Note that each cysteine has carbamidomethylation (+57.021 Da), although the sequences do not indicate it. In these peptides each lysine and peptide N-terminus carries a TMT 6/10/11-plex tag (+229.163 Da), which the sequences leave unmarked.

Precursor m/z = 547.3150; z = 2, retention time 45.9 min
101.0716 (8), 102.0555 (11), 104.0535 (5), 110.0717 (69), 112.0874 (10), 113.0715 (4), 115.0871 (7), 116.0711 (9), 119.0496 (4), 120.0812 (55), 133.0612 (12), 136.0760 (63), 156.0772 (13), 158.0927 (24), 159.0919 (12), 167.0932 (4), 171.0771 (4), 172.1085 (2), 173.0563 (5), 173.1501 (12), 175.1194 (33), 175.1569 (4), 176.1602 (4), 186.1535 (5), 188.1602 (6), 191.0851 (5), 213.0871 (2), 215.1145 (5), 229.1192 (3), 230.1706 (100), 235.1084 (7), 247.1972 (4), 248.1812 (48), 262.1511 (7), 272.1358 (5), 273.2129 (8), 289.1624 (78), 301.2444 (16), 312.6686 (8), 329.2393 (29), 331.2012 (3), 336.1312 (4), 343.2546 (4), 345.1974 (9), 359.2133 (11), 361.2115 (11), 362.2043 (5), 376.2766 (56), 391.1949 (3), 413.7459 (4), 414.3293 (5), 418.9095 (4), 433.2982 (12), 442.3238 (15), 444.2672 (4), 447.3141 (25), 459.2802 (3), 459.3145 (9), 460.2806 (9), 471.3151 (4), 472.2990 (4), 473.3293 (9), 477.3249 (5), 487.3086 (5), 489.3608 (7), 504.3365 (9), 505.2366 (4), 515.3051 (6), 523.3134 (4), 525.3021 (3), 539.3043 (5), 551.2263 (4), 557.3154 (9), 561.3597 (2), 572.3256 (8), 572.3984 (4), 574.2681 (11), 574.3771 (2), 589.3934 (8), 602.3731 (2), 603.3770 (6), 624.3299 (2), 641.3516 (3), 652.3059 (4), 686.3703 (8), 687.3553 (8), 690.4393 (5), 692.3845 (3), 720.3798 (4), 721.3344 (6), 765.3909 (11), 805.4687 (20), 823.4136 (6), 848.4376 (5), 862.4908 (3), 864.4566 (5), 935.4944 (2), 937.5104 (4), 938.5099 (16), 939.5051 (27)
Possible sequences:
#1 VIFTDGGR, confident
Mods: only the fixed ones; Precursor error: +2.2 ppm; Share of listed intensity explained: 37%; Backbone bonds with an ion: 7 of 7; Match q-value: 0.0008; Neutral mass: 1092.615 Da; Order not shown by the fragments: none
Peak identities: y(1) (175.1194) | y(3) (289.1624) | y(5) (505.2366) | y(6) (652.3059) | y(7) (765.3909) | b(1) (329.2393) | b(2) (442.3238) | b(3) (589.3934) | b(4) (690.4393) | b(5) (805.4687) | b(6) (862.4908) | y(1)-NH3 (158.0927) | y(2)-NH3 (215.1145) | y(3)-NH3 (272.1358) | a(1) (301.2444) | a(2) (414.3293) | immonium R-NH3 (112.0874) | immonium F (120.0812) | cleaved tag (230.1706)

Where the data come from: The enzyme used for digestion was trypsin. These are HCD spectra acquired on Q Exactive.